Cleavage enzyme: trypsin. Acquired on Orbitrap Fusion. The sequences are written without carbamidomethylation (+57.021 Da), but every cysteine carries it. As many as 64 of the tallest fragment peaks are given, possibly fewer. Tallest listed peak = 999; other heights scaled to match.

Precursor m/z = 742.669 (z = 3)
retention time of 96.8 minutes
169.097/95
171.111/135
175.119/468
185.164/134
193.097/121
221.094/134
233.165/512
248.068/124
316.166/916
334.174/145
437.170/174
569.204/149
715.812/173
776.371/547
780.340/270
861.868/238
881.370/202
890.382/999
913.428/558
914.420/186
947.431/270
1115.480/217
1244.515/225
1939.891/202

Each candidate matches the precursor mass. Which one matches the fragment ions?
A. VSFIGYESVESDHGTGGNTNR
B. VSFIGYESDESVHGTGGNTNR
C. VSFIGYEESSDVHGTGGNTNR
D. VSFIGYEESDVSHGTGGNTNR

A = VSFIGYESVESDHGTGGNTNR.

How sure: 99%
Peak assignments: 169.10 = b2-H2O | 171.11 = internal-IG | 175.12 = y1 | 193.10 = internal-GY-CO | 221.09 = internal-GY | 316.17 = b3-H2O | 334.17 = b3 | 715.81 = y14(2+) | 776.37 = y8 | 780.34 = y15(2+) | 861.87 = b17(2+) | 881.37 = y17-H2O(2+) | 890.38 = y17(2+) | 913.43 = y9 | 1115.48 = y11 | 1244.52 = y12